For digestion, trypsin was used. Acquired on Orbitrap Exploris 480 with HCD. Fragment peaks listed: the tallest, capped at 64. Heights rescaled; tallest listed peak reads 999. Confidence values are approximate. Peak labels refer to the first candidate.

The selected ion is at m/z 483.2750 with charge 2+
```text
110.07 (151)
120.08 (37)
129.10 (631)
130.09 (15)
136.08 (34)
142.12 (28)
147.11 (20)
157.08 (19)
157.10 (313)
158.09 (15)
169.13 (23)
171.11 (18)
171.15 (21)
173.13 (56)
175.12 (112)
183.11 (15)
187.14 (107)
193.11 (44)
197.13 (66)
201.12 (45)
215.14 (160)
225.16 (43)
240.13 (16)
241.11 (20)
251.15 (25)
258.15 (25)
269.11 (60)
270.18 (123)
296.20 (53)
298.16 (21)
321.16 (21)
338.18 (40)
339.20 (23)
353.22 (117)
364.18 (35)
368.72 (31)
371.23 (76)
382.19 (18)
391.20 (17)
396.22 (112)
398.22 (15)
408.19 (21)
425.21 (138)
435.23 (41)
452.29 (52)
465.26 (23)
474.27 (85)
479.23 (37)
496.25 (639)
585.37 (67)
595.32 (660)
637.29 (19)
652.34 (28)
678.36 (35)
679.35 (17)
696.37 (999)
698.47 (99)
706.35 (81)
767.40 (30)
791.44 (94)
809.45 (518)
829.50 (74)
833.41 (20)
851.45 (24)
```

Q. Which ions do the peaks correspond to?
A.
* 175.12 = y1
* 338.18 = y2
* 425.21 = y3
* 496.25 = y4
* 595.32 = y5
* 298.16 = y5^2
* 696.37 = y6
* 809.45 = y7
* 157.10 = b2
* 270.18 = b3
* 371.23 = b4
* 158.09 = y1-17
* 321.16 = y2-17
* 408.19 = y3-17
* 479.23 = y4-17
* 678.36 = y6-18
* 396.22 = y7-18^2
* 353.22 = b4-18
* 452.29 = b5-18
* 129.10 = a2
* 474.27 = prec-18^2
* 171.11 = int. VA
* 173.13 = int. TV-28
* 183.11 = int. TV-18
* 187.14 = int. LT-28
* 197.13 = int. LT-18
* 201.12 = int. TV
* 215.14 = int. LT
* 240.13 = int. VAS-18
* 258.15 = int. VAS
* 136.08 = immonium Y

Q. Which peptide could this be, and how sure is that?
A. GVLTVASYR - firm, 99%

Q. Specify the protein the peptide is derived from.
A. Prolyl 4-hydroxylase subunit alpha-2 (P4ha2, Q60716), residues 374 to 382.